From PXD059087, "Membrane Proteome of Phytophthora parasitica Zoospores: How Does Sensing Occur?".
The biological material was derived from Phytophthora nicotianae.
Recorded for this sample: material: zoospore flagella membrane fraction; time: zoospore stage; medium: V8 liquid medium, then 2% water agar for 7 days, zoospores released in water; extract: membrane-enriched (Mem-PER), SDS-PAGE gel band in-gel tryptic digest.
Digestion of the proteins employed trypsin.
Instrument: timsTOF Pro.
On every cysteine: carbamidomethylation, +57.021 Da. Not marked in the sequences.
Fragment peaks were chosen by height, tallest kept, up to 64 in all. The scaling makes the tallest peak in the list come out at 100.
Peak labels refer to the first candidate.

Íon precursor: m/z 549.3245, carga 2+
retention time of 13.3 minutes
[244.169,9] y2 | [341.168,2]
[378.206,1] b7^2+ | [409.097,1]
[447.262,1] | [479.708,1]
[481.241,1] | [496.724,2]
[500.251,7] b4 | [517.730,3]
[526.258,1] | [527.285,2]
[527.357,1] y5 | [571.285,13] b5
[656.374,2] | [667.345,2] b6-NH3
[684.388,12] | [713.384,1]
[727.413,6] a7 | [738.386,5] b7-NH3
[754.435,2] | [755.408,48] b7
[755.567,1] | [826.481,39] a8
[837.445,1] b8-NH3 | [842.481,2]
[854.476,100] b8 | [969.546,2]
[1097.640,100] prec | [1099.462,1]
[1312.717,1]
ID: RVEDAIAVPK (prob. 90%)
Modifications: none; Formula: C48H84N14O15; Mass error: +9.5 ppm; Matched intensity: 90%; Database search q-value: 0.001; Residues the ladder does not order: R1-D4, I6-A7, P9-K10